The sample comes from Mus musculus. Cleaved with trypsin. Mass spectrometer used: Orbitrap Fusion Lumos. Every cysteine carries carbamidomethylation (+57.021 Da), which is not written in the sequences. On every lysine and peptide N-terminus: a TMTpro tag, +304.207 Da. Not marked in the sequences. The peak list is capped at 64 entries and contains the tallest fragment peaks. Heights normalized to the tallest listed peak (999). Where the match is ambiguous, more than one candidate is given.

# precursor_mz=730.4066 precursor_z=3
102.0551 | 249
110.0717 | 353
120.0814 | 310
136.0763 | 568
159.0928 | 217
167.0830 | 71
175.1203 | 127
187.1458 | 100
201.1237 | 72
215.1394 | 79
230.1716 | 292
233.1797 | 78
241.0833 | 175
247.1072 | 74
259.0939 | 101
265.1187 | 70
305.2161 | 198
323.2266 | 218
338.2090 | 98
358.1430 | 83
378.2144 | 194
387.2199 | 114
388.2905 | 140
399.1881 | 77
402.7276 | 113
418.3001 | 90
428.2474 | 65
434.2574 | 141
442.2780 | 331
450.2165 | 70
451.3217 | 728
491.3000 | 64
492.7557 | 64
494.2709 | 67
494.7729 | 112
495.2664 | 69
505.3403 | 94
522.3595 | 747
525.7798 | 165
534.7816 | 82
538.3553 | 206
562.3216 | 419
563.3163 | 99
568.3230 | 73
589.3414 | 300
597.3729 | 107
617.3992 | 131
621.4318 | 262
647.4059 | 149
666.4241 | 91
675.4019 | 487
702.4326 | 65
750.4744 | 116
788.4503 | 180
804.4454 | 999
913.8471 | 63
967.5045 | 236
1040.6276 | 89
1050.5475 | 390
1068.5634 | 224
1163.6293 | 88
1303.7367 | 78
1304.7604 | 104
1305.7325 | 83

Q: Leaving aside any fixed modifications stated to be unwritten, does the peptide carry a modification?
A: No modifications to list.

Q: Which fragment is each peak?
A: 451.3217 y1 | 522.3595 y2 | 621.4318 y3 | 750.4744 y4 | 434.2574 b1 | 562.3216 b2 | 675.4019 b3 | 804.4454 b4 | 967.5045 b5 | 1068.5634 b6 | 505.3403 y2-NH3 | 1050.5475 b6-H2O | 1163.6293 b7-H2O | 647.4059 a3 | 187.1458 internal TI-CO | 215.1394 internal TI | 241.0833 internal EE-H2O | 247.1072 internal YT-H2O | 259.0939 internal EE | 265.1187 internal YT | 102.0551 imm E | 136.0763 imm Y | 305.2161 whole tag

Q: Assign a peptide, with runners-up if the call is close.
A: EQLEYTIEEEVAK
Reliability: 0.90

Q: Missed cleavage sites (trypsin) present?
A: Count: 0.

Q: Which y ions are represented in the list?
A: y1, y2, y3 and y4.

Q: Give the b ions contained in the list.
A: b1, b2, b3, b4, b5 and b6.

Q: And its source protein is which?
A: Sodium leak channel NALCN (Nalcn, Q8BXR5), residues 1557 to 1569.